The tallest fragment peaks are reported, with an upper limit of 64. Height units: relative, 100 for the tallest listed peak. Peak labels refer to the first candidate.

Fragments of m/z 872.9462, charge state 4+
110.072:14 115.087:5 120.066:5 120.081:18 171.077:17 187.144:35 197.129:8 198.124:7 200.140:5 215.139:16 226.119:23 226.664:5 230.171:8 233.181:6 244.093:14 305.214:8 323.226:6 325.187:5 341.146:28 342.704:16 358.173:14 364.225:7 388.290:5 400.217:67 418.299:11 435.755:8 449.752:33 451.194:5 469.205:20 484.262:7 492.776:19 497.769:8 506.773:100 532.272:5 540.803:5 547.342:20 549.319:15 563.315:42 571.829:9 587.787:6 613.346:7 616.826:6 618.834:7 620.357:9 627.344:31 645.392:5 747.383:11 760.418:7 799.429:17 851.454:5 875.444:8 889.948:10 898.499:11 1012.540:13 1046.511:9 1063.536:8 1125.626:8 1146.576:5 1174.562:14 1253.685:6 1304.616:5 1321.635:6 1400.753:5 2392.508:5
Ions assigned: {"y1 +T": 120.066, "b1 +(+304.21)-L": 418.299, "b2 +E": 547.342, "b3^2 +H": 342.704, "b4 +D": 799.429, "b4^2": 400.217, "b5 +V": 898.499, "b5^2": 449.752, "b6 +N": 1012.540, "b6^2": 506.773, "b7 +I": 1125.626, "b7^2": 563.315, "b8 +Q": 1253.685, "b8^2": 627.344, "b9 +F": 1400.753, "y2-H2O": 215.139, "b6-H2O^2": 497.769, "b8-NH3^2": 618.834, "int(QP-CO)": 198.124, "int(QP)": 226.119, "int(QD)": 244.093, "int(PQD)": 341.146, "int(QPQD)": 469.205, "int(PDK(+304.21))": 645.392, "int(PDK(+304.21)D)": 760.418, "int(PDK(+304.21)DD)": 875.444, "Imm-H": 110.072, "Imm-F": 120.081, "intact tag": 305.214}
Putative peptide: (+304.21)-LEHDVNIQFPDK(+304.21)DDGNQPQDQITIT (0.90)
Formula: C139[13C]14H240N36[15N]4O52
Calculated mass: 3487.7716 Da
Protein match: Vigilin (HDLBP, Q00341)
Position in protein: 1080-1104
Termini: one end was not made by the enzyme
Order taken from the database: P10-I24

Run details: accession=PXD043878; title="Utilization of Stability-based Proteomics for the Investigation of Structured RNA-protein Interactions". The sample was taken from Homo sapiens. The peptides result from digestion with trypsin. Acquired on Orbitrap Exploris 480 with HCD.